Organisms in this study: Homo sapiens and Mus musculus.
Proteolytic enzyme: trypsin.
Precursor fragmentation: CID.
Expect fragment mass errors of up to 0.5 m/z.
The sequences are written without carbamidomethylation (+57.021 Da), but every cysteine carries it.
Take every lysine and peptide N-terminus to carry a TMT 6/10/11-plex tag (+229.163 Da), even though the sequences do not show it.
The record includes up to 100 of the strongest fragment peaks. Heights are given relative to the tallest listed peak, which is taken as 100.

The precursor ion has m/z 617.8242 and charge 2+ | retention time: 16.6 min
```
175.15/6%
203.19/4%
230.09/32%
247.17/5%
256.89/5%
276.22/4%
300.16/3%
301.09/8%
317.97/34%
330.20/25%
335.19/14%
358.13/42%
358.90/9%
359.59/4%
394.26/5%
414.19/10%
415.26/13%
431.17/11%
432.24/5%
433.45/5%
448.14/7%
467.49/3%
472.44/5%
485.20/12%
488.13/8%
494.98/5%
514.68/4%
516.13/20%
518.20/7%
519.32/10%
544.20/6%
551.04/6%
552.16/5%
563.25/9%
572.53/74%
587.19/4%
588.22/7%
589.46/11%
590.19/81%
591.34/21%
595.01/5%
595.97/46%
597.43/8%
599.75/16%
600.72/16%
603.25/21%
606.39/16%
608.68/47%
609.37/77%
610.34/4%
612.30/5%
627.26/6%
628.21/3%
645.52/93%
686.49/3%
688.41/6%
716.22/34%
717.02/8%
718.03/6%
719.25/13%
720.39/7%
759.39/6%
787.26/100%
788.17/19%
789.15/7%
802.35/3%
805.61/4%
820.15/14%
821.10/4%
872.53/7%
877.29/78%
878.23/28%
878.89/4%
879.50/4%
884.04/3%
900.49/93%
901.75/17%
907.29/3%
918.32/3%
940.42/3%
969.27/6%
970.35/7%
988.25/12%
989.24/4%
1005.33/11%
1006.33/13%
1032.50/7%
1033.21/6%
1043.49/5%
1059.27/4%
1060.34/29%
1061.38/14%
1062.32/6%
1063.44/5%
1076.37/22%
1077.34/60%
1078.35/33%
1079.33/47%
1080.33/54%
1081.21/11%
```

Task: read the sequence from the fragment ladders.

Precursor m/z 617.8242 at 2+ works out to 1233.634 Da neutral mass.

Start at 19.018 (water plus a proton) and follow the y series from the C-terminus:
y1 175.15: +156.13 = R
y3 448.14: +272.99 = a gap that fits C(+57.02) + L/I, or S + W (order open)
y5 590.19: +142.05 = possibly A + A
y6 719.25: +129.06 = E
y7 820.15: +100.90 = T
y8 877.29: +57.14 = G
Going from the last y ion to the whole peptide (MH+): 357.35 = Q with the terminal +229.16

Reading the b ions from the N-terminus, with a proton (1.007) as the start:
b1 358.13: +357.12 = Q with the terminal +229.16
b2 415.26: +57.13 = G
b3 516.13: +100.87 = T
b5 716.22: +200.09 = a gap that fits A + E, or L/I + S, or T + V (order open)
b6 787.26: +71.04 = A
b7 900.49: +113.23 = L/I
b8 1060.34: +159.85 = C(+57.02)
Gap from the last b ion to MH+ - H2O: 156.29 = R

Joining the ladders at b 716.22 and y 590.19: 70.76 = A

Spectrum assigned to QGTEAAICR (calc. 1233.634 Da). The steps do not tell L from I, so the letters chosen there are not shown by the ladders.

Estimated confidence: 99%
Peak identities: {"y1 +R": 175.15, "y3 +IC": 448.14, "y5 +AA": 590.19, "y6 +E": 719.25, "y7 +T": 820.15, "y8 +G": 877.29, "b1 +Q": 358.13, "b2 +G": 415.26, "b3 +T": 516.13, "b5 +EA": 716.22, "b6 +A": 787.26, "b7 +I": 900.49, "b8 +C": 1060.34, "y2-NH3": 317.97, "y3-NH3": 431.17, "y7-H2O": 802.35, "b4-H2O": 627.26, "b8-NH3": 1043.49, "a1": 330.20, "a3": 488.13, "precursor-H2O++": 608.68, "y5 M+1": 591.34, "y6 M+1": 720.39, "b6 M+1": 788.17, "y7 M+1": 821.10, "y8 M+1": 878.23, "b8 M+1": 1061.38}